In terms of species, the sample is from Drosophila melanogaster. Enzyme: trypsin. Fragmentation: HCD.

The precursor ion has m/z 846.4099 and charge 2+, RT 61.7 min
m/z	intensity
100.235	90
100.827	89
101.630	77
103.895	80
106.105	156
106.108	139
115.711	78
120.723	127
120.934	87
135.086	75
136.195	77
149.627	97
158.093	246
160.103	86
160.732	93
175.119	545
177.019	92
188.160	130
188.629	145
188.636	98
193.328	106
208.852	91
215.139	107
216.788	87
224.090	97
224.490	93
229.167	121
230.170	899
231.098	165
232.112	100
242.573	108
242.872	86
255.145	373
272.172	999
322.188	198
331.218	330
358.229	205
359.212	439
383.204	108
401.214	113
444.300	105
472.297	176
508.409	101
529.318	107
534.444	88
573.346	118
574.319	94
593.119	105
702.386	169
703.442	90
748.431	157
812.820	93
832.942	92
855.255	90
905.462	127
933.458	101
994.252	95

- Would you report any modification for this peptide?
  Yes, list a TMT 6/10/11-plex tag on the N-terminus and carbamidomethylation on C6.

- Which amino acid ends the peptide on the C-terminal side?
  R = arginine.

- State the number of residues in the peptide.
  Residue count: 13.

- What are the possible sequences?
  (tmt)-EITEAC(cam)VGSDEPR
Estimated confidence: firm
Other candidates: none found

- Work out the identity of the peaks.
  158.093  y1-NH3
175.119  y1
215.139  int IT
230.170  tag ion
231.098  int TE
255.145  y2-NH3
272.172  y2
331.218  a1
359.212  b1
383.204  y3-H2O
401.214  y3
444.300  a2
472.297  b2
573.346  b3
702.386  b4
905.462  a6
933.458  b6

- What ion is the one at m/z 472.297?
  The identity of the m/z 472.297 peak is b2: the first 2 residues (EI), charge 1+.